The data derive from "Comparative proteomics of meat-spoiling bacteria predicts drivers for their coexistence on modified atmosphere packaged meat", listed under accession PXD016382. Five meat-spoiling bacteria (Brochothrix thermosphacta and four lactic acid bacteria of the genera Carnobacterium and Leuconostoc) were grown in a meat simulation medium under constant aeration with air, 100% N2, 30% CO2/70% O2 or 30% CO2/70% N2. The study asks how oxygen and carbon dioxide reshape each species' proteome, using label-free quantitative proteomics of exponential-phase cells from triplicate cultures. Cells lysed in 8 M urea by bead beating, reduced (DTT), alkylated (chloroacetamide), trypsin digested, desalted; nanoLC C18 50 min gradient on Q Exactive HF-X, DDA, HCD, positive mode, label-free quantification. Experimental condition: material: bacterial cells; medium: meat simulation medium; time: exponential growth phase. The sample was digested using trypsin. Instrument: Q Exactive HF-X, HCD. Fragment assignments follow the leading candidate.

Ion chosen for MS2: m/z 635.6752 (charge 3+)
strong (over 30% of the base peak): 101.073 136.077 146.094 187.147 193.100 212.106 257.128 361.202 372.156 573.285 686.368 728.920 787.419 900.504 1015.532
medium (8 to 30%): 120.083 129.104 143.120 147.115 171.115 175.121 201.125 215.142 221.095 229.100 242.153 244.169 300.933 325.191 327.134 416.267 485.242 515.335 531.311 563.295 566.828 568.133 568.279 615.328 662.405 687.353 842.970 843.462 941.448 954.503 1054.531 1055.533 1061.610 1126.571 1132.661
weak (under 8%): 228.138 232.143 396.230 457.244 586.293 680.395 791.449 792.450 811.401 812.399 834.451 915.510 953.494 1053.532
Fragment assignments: 147.115: y_1 | 1061.610: y_9 | 531.311: y_9 2+ | 1132.661: y_10 | 566.828: y_10 2+ | 680.395: y_12 2+ | 728.920: y_13 2+ | 842.970: y_15 2+ | 221.095: b_2 | 129.104: y_1-H2O | 416.267: y_7-H2O 2+ | 834.451: y_15-NH3 2+ | 193.100: a_2 | 325.191: internal PNL | 396.230: internal PNLA | 120.083: immonium F | 136.077: immonium Y
Best candidate: GYNNPNLAPDKLFNSIK (confidence 90%)
Chemical formula: C86H133N23O26; Intensity explained: 25%; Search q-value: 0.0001; Measured neutral mass: 1904.004 Da; Order not shown by the fragments: G1-Y2, N6-L7, P9-I16
Probable co-eluting peptide: VAASPHLNSYAEFVALGR, charge 3, m/z 634.68; its peaks: 171.115: b_2 | 175.121: y_1 | 232.143: y_2 | 242.153: b_3 | 515.335: y_5 | 662.405: y_6 | 791.449: y_7